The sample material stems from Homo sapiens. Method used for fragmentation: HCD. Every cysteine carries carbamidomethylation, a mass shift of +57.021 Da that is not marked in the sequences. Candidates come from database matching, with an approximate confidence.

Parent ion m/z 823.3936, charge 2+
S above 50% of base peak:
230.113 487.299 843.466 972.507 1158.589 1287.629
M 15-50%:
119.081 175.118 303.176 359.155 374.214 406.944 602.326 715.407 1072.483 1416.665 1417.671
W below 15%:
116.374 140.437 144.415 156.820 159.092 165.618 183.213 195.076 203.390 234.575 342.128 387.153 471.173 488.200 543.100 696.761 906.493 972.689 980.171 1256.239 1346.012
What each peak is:
  175.118 y_1 +R
  303.176 y_2 +Q
  374.214 y_3 +A
  487.299 y_4 +L
  602.326 y_5 +D
  715.407 y_6 +L
  843.466 y_7 +Q
  972.507 y_8 +E
  1158.589 y_9 +W
  1287.629 y_10 +E
  1416.665 y_11 +E
  230.113 b_2 +TQ
  359.155 b_3 +E
  488.200 b_4 +E
  342.128 b_3-NH3
  471.173 b_4-NH3
  387.153 int. QEE
  159.092 immonium W
  1417.671 y_11+i
Proposed peptide: TQEEWEQLDLAQR
Reliability: near certain, 99%
Modified residues: none
Molecular formula: C70H108N20O26
Precursor error: -1.0 ppm
Share of listed intensity explained: 77%
Protein match: Zinc finger protein 544 (ZNF544, Q6NX49)
Location: 24-36